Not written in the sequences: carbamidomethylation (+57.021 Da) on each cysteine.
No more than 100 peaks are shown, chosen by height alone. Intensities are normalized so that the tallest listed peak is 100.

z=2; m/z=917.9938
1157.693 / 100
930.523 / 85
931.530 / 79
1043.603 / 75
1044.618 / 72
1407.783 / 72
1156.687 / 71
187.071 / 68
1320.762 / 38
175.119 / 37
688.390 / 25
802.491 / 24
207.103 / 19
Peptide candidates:
1. GELESYLIEITAEVLR, 90%
Chemical formula: C82H135N19O28 | Calculated monoisotopic mass: 1833.9724 Da | Explained intensity: 71% | Bonds covered: 6 of 15 | Order not shown by the fragments: G1-E2, L3-Y6, E9-I10, T11-L15
Assignments: y1 (175.12), y6 (688.39), y8 (930.52), y9 (1043.60), y10 (1156.69), b2 (187.07), y8 iso1 (931.53), y10 iso1 (1157.69)

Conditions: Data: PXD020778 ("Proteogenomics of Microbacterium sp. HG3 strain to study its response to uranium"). The analysed material came from Microbacterium sp. Conditions of this sample: strain: HG3. The protein sample was treated with trypsin for digestion. The peptides were measured on Q Exactive HF.